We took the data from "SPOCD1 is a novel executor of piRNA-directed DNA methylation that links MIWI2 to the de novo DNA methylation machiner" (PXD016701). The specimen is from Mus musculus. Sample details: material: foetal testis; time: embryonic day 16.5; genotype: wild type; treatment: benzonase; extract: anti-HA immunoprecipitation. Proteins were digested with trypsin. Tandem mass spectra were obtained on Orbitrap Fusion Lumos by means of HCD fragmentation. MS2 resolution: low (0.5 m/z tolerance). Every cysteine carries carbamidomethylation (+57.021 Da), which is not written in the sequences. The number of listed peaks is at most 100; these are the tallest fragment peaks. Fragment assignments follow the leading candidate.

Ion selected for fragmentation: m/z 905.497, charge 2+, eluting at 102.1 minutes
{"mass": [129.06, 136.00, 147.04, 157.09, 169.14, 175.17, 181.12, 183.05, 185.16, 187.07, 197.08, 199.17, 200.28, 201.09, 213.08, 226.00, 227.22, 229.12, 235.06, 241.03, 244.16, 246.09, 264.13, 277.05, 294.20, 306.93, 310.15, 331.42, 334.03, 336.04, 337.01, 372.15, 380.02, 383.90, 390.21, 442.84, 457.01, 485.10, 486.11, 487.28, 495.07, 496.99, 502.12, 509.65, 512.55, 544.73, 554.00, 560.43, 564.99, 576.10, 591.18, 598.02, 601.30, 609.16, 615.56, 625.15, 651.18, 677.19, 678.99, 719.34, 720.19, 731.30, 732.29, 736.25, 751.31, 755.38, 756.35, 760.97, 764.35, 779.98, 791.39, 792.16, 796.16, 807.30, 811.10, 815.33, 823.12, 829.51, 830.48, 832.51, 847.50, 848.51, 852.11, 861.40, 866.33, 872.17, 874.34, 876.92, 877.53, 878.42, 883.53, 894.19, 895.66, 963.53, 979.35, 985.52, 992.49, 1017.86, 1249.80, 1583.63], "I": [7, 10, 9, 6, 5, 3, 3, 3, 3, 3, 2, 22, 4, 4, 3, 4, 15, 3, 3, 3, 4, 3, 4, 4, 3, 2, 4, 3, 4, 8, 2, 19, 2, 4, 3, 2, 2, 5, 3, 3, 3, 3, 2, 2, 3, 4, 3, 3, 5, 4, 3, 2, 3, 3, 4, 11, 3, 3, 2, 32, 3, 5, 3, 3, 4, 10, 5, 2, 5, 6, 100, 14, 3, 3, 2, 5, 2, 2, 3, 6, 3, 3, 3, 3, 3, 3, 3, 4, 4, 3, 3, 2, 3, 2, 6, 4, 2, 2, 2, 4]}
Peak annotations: 147.04 [y1 +K], 485.10 [y4 +LPQ], 719.34 [y6 +PH], 832.51 [y7 +L], 625.15 [y11^2], 1583.63 [y14 +YGD], 227.22 [b2 +II], 390.21 [b3 +Y], 129.06 [y1-H2O], 199.17 [a2], 372.15 [y3 or b3-H2O], 136.00 [imm. Y], 720.19 [y6+i]
Proposed sequence: IIYGDPATFLPHLPQK (near certain)
Chemical formula: C87H132N20O22; Theoretical neutral mass: 1808.9825 Da; Matched intensity: 26%; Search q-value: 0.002; Precursor neutral mass: 1808.979 Da